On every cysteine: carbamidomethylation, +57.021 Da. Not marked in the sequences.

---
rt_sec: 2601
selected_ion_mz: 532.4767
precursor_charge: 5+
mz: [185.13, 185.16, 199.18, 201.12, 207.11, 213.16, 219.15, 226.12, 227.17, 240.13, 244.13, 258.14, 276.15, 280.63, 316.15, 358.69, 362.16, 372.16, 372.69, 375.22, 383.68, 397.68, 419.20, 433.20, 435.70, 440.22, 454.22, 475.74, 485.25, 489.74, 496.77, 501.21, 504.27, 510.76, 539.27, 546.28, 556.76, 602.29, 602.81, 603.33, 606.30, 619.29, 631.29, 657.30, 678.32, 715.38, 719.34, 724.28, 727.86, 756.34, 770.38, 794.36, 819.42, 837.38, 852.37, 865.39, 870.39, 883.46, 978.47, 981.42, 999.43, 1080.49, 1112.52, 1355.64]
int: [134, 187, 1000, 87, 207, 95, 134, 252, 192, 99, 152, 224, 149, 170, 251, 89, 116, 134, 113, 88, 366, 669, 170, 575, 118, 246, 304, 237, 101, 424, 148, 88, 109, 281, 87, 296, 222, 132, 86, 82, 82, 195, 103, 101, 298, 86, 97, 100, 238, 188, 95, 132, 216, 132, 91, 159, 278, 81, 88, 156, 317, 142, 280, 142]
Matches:
1. LIAYHEVGHAIVGSVLENHDEVEK	confident, 99%
Calculated monoisotopic mass: 2657.3449 Da; Precursor mass error: +0.8 ppm; Intensity explained: 50%; Backbone bonds with an ion: 14 of 23; Protein: ATP-dependent zinc metalloprotease FtsH (ftsH, A0A6B9XNC3); Location: 437-460; Species: Phaeodactylum tricornutum; Neutral mass: 2657.347 Da
Matched peaks: 185.13: internal-IA, 185.16: internal-IV-CO, 199.18: a2, 213.16: internal-IV, 226.12: internal-VGS-H2O, 227.17: b2, 244.13: internal-VGS, 258.14: y2-H2O, 276.15: y2, 372.16: internal-AYH, 375.22: y3, 435.70: y7 2+, 485.25: internal-IAYH, 501.21: internal-AYHE, 504.27: y4, 510.76: b9 2+, 546.28: b10 2+, 556.76: y9 2+, 606.30: y10 2+, 619.29: y5, 678.32: y12 2+, 715.38: b14-H2O 2+, 719.34: y13-NH3 2+, 727.86: y13 2+, 852.37: y7-H2O, 870.39: y7, 883.46: b8, 981.42: y8-H2O, 999.43: y8, 1112.52: y9, 1355.64: y12

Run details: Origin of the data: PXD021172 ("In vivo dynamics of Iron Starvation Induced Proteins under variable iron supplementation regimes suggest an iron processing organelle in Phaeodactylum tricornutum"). organism=Phaeodactylum tricornutum. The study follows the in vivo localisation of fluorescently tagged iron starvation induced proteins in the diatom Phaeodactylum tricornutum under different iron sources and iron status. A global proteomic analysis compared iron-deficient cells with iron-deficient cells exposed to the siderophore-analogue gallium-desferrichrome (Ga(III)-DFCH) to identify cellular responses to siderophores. Proteolysis: trypsin. Instrument | Q Exactive Plus.